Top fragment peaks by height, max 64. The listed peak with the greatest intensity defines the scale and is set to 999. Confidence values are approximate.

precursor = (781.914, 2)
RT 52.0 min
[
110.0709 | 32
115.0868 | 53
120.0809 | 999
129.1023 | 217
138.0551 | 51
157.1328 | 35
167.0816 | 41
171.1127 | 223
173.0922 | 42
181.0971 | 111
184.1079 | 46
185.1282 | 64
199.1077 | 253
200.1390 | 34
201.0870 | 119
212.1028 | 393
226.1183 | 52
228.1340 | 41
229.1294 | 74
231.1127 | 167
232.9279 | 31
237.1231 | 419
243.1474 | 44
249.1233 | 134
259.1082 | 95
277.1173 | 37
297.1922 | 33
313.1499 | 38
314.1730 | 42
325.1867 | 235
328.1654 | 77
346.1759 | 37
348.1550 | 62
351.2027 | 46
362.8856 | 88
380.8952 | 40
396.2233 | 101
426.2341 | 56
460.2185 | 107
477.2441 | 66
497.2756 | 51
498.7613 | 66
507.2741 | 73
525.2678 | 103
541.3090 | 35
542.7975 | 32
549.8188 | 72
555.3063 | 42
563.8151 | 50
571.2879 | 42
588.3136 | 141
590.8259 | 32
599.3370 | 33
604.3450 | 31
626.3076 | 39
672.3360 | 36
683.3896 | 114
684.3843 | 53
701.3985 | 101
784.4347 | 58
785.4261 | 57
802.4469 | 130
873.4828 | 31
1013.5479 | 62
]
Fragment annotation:
237.1231 y2
199.1077 b2
346.1759 b3
460.2185 b4
588.3136 b5
701.3985 b6
802.4469 b7
1013.5479 b9
507.2741 b9^2+
563.8151 b10^2+
599.3370 b11^2+
348.1550 y3-18
181.0971 b2-18
328.1654 b3-18
571.2879 b5-17
683.3896 b6-18
784.4347 b7-18
785.4261 b7-17
498.7613 b9-17^2+
555.3063 b10-17^2+
590.8259 b11-17^2+
171.1127 a2
157.1328 int LA-28
173.0922 int AE-28
184.1079 int PN-28
185.1282 int LA
200.1390 int NL-28
201.0870 int AE
212.1028 int PN
228.1340 int NL
231.1127 int TF-18
243.1474 int NK
249.1233 int TF
259.1082 int EF-18
277.1173 int EF
313.1499 int TPN
314.1730 int LAE
325.1867 int PNL
396.2233 int PNLA
426.2341 int ITPN
525.2678 int PNLAE
672.3360 int PNLAEF
120.0809 imm F
Peptide candidates: {"PTFNKITPNLAEFA": "99%"}
Molecular formula: C73H111N17O21
Bond coverage: 10 of 13
Source protein: Alpha-1-antitrypsin (SERPINA1, P01009)
Taxon: Homo sapiens
Observed mass: 1561.813 Da
Order not fixed by the main ion series: P1-T2, P8-N9, F13-A14

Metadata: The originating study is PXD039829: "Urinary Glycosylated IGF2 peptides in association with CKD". Sample source (organism): Homo sapiens. Recorded for this sample: material: urine; method: CE-MS/MS, Orbitrap Velos, positive mode, HCD. Proteolytic digestion was not part of the sample preparation.